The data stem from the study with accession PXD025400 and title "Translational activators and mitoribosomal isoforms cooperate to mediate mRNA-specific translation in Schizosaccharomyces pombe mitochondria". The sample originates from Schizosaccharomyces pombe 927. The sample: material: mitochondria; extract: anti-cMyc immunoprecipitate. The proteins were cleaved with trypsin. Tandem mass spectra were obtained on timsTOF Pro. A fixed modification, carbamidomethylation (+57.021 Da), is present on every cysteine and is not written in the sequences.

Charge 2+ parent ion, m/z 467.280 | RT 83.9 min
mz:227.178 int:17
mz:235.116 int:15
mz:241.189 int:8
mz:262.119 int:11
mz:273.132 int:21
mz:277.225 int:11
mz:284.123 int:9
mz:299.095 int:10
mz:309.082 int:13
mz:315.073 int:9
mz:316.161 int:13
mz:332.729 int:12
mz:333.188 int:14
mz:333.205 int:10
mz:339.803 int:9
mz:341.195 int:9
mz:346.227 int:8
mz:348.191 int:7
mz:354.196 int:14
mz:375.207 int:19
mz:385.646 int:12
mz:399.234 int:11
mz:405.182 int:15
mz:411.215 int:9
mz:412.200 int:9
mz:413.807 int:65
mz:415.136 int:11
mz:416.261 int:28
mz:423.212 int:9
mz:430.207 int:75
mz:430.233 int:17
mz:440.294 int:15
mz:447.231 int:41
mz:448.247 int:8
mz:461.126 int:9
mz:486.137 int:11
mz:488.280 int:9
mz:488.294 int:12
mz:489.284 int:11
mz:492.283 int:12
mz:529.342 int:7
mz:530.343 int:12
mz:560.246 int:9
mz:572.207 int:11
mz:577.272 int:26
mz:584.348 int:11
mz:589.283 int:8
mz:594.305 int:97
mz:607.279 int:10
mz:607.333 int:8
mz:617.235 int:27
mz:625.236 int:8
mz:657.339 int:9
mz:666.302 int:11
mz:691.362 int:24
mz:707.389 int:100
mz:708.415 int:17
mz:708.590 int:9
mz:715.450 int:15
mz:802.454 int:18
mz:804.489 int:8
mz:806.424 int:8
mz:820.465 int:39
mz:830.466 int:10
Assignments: 333.19 y(2) +WK | 447.23 y(3) +N | 594.31 y(4) +F | 707.39 y(5) +I | 354.20 y(5)^2 | 820.47 y(6) +L | 227.18 b(2) +LL | 316.16 y(2)-NH3 | 430.21 y(3)-NH3 | 577.27 y(4)-NH3 | 584.35 b(5)-NH3
Best match: LLIFNWK
How sure: 0.99
Modifications: none
Chemical formula: C48H72N10O9
Share of listed intensity explained: 40%
Bond coverage: 5 of 6
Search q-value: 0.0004
Protein match: Uncharacterized protein C26H5.07c (SPAC26H5.07c, O13989)
Position in protein: 69-75
Precursor neutral mass: 932.545 Da
Stretches of unproven order: W6-K7